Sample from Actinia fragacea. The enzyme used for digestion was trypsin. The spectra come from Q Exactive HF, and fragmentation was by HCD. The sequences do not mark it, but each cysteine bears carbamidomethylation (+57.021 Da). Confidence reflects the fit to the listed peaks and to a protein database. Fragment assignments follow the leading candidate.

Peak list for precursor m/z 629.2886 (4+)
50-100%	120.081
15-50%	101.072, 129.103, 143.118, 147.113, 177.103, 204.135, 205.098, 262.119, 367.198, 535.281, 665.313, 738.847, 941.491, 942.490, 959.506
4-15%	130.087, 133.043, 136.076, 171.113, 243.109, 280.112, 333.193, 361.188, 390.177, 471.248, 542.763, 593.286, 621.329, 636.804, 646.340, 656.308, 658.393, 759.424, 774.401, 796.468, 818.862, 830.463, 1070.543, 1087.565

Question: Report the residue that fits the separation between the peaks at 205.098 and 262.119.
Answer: That is a gap of 57.021, so it matches glycine (G) (residue mass 57.021).

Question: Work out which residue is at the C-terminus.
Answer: Lysine (K)

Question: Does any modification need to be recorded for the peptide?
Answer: No modifications to list.

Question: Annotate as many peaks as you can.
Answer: 147.113 = y1, 204.135 = y2, 367.198 = y3, 542.763 = y10 2+, 593.286 = y11 2+, 636.804 = y12 2+, 665.313 = y13 2+, 738.847 = y14 2+, 818.862 = y15 2+, 205.098 = b2, 262.119 = b3, 361.188 = b4, 129.103 = y1-H2O, 130.087 = y1-NH3, 656.308 = y13-H2O 2+, 177.103 = a2, 333.193 = a4, 243.109 = int(GGQ), 390.177 = int(QFGG), 101.072 = immonium Q, 120.081 = immonium F, 133.043 = immonium C(cam), 136.076 = immonium Y

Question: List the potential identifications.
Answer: GFGVQFGGQCFGSTGAHHESVYGK
Estimated confidence: secure, 99%
Another precursor seems to contribute: AVQEALEQLEK, charge 2, m/z 629.34; its peaks: 171.113 = b2, 646.340 = y5, 759.424 = y6, 830.463 = y7, 959.506 = y8, 1087.565 = y9